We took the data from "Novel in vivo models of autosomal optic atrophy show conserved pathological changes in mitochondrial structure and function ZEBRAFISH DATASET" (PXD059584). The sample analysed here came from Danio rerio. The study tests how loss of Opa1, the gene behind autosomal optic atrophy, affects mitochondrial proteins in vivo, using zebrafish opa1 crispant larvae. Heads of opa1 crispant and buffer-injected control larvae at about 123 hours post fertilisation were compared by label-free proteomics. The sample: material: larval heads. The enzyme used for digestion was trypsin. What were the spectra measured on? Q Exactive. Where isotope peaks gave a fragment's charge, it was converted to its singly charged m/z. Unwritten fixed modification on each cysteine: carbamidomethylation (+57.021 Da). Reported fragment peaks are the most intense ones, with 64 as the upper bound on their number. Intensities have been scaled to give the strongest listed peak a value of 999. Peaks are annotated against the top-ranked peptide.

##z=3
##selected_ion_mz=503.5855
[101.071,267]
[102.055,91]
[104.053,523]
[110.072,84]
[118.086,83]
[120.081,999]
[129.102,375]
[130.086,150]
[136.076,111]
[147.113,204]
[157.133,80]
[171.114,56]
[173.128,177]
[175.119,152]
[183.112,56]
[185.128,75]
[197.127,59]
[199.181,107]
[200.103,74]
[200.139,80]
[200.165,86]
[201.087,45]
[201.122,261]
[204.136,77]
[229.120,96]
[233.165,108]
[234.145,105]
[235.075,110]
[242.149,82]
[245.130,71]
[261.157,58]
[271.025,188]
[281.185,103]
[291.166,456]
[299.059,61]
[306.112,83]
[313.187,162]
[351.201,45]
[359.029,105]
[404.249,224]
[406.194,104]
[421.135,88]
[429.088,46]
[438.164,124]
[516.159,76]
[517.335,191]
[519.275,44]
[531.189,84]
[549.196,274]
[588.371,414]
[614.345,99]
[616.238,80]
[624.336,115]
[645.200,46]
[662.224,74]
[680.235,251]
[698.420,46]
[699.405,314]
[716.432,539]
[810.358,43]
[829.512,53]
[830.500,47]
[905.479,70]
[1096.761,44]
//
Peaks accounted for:
y7 716.432
imm M 104.053
y3 291.166
y6 588.371
y1-H2O 129.102
y7-NH3 699.405
b5 549.196
imm Q 101.071
b6 680.235
y4 404.249
y1 147.113
y5 517.335
LQA internal 313.187
y1-NH3 130.086
b2 235.075
y2 234.145
b4 421.135
b5-H2O 531.189
b3 306.112
LQ internal 242.149
AL-CO internal 157.133
b6-CH4SO 616.238
AL internal 185.128
b6-H2O 662.224
QA internal 200.103
ML internal 245.130
LG internal 171.114
y8 829.512
y7-H2O 698.420
Call: M[Oxidation]SADQMLQALLGSK, 99%
Precursor mass error: -1.8 ppm | Bonds covered: 12 of 13 | Protein match: Troponin I type 2a (Skeletal, fast), tandem duplicate 1 isoform X1 (tnni2a.1, A0AC58IV62) | Observed mass: 1507.735 Da | Stretches of unproven order: M1-S2